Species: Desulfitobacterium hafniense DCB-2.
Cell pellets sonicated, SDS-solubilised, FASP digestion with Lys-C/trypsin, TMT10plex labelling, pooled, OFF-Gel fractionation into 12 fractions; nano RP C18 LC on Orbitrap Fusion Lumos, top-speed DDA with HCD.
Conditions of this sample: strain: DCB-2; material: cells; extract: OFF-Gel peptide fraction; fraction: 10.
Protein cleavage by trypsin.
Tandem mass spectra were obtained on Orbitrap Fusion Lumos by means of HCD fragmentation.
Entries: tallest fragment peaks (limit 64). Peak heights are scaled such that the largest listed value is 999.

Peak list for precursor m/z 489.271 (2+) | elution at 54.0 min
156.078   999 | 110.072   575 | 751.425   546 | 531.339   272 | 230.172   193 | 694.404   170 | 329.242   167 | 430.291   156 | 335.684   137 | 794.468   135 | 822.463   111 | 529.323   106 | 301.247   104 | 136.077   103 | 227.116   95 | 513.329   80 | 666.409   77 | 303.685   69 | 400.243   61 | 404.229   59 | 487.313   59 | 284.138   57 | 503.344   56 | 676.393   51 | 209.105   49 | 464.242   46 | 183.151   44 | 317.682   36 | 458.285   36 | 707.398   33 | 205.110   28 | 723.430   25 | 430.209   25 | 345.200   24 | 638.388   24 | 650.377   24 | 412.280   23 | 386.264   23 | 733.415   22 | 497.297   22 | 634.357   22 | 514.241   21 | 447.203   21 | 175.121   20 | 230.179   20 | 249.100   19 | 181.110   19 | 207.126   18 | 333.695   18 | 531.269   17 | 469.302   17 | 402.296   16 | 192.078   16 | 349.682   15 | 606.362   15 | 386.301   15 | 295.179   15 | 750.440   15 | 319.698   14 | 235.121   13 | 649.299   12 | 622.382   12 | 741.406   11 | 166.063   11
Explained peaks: 156.078: y1 | 227.116: y2 | 284.138: y3 | 447.203: y4 | 649.299: y6 | 329.242: b1 | 430.291: b2 | 531.339: b3 | 694.404: b4 | 751.425: b5 | 822.463: b6 | 209.105: y2-H2O | 412.280: b2-H2O | 513.329: b3-H2O | 676.393: b4-H2O | 733.415: b5-H2O | 301.247: a1 | 402.296: a2 | 503.344: a3 | 666.409: a4 | 723.430: a5 | 794.468: a6 | 110.072: imm H | 136.077: imm Y | 230.172: intact tag
First choice: (tmt)-VTTYGAH
Match confidence: 99%
Competing matches: n/a
Mods: a TMT 6/10/11-plex tag on the N-terminus
Chemical formula: C41[13C]4H69N10[15N]O13
Matched intensity: 77%
Bonds covered: 6 of 6
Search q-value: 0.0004
Organism: Desulfitobacterium hafniense
Measured neutral mass: 976.527 Da
Specificity: one end was not made by the enzyme
Order taken from the database: none